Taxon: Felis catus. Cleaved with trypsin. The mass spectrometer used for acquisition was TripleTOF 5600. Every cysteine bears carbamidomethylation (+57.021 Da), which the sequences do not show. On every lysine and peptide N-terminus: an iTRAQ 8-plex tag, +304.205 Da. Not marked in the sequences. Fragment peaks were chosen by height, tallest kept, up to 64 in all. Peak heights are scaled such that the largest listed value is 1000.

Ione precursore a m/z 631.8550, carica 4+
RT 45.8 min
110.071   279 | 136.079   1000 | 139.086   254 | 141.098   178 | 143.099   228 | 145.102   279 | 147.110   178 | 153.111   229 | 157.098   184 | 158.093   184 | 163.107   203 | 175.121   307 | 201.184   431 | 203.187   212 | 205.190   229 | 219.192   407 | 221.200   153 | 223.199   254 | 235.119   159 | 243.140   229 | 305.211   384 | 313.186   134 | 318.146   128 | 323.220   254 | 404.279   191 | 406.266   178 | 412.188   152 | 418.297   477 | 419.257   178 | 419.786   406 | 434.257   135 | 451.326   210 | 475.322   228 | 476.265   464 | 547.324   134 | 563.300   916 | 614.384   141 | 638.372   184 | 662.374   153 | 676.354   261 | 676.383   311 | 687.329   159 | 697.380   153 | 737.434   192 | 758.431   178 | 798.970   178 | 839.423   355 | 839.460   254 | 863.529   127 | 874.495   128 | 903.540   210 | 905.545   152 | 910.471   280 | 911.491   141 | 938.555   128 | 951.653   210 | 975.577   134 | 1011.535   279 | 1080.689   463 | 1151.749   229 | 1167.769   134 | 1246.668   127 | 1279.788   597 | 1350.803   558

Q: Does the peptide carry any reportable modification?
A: Negative.

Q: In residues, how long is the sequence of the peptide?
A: 17 residues in total.

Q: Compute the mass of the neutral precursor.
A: Computed: 2523.391 Da. Method: (m/z − 1.00728) × 4.

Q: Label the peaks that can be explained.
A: y1+ at 175.121 | y4+ at 476.265 | y5+ at 563.300 | y6+ at 676.383 | y7+ at 839.460 | y8+ at 910.471 | y9+ at 1011.535 | b1+ at 406.266 | b2++ at 419.786 | b3+ at 951.653 | b4+ at 1080.689 | b6+ at 1279.788 | b7+ at 1350.803 | y1-NH3+ at 158.093 | b9-H2O++ at 798.970 | Y immonium at 136.079

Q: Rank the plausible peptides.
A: TKLEAQAYTAYLSGMLR
How sure: secure